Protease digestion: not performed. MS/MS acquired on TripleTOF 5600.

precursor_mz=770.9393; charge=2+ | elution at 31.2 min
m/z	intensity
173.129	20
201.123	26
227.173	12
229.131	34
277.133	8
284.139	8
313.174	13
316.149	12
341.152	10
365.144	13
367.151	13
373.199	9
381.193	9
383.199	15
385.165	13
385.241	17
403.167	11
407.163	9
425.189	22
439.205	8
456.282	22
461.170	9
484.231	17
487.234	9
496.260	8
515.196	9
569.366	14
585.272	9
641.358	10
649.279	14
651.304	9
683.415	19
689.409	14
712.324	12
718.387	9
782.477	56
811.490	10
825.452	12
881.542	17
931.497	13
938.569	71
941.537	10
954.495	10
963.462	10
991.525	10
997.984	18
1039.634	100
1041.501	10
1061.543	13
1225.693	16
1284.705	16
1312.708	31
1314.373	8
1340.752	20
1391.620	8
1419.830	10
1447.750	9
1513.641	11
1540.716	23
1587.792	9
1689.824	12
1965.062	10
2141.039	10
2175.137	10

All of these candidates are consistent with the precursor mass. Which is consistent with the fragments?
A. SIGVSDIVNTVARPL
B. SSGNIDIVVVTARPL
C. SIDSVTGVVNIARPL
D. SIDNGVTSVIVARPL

C.

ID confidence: almost certain, 99%
Annotated peaks: 173.129 -> a2 | 201.123 -> b2 | 316.149 -> b3 | 385.165 -> b4-H2O | 456.282 -> y4 | 484.231 -> b5-H2O | 569.366 -> y5 | 585.272 -> b6-H2O | 683.415 -> y6 | 782.477 -> y7 | 881.542 -> y8 | 938.569 -> y9 | 954.495 -> b10-H2O | 1039.634 -> y10 | 1225.693 -> y12 | 1312.708 -> b13 | 1340.752 -> y13